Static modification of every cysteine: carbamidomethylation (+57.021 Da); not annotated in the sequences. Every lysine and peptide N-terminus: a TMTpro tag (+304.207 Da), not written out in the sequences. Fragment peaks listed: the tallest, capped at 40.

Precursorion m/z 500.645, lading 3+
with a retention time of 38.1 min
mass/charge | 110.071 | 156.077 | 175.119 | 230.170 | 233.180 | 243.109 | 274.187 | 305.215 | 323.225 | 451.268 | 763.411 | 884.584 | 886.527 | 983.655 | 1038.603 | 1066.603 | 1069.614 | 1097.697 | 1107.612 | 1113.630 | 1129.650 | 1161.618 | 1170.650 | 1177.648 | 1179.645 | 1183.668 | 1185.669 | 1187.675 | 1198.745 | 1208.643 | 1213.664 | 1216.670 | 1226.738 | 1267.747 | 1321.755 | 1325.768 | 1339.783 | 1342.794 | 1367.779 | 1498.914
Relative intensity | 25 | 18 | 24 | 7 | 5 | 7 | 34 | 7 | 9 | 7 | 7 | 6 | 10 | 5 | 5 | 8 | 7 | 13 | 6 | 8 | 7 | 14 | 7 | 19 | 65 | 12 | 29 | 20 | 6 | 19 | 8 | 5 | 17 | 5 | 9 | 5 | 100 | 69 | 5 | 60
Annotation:
mz,ion
274.187,y2+
175.119,y1+
1226.738,b5+
1097.697,b4+
763.411,y6+
305.215,cleaved tag
1198.745,a5+
884.584,b2+
983.655,b3+
Match: KFVNEVR
Match probability: 99%
Modifications: only the fixed ones
Matched intensity: 17%
Backbone bonds with an ion: 6 of 6
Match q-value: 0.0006
Stretches of unproven order: none

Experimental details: Taxon: Rattus norvegicus. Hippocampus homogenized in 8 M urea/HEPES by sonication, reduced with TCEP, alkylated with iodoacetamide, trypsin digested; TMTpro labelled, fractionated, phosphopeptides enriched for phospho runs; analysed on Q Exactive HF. Conditions of this sample: material: hippocampus; time: aged (70 weeks old at start); tmt mix: ethanol gavage and water gavage rats; fraction: 5. Digest: trypsin. MS used: Q Exactive HF.